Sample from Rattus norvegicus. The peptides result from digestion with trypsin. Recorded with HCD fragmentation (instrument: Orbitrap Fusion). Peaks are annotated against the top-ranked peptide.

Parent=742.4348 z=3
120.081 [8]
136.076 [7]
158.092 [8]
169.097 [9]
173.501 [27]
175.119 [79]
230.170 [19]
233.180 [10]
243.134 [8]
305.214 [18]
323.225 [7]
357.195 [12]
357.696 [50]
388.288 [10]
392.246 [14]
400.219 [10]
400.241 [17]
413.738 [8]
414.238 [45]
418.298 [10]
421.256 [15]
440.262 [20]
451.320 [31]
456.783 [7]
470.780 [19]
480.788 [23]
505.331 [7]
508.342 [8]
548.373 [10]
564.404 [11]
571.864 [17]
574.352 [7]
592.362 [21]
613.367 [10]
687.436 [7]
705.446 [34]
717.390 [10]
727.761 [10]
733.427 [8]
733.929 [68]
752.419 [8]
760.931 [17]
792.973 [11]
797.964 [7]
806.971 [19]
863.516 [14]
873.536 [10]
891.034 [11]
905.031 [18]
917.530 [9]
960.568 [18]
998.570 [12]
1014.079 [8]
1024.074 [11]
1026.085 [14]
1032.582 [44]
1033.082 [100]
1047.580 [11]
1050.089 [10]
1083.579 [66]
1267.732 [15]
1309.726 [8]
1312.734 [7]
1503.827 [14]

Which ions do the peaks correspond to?
y1 (175.119), y5 (613.367), y11 (1083.579), y15^2 (760.931), y18^2 (917.530), b1 (392.246), b2 (505.331), b3 (592.362), b4 (705.446), b6 (873.536), b8^2 (571.864), b14^2 (806.971), b16^2 (905.031), y1-NH3 (158.092), y3-NH3 (400.219), y15-NH3 (1503.827), y15-NH3^2 (752.419), b3-H2O (574.352), b4-H2O (687.436), b14-H2O^2 (797.964), whole tag (305.214)

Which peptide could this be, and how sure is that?
[TMTpro]-SLSLPALRPSGAGTPVLER
P(correct): 99%
Also possible: none close

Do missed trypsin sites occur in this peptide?
No site was missed.

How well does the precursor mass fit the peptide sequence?
Calculated m/z 742.4361 implies an error of -1.7 ppm.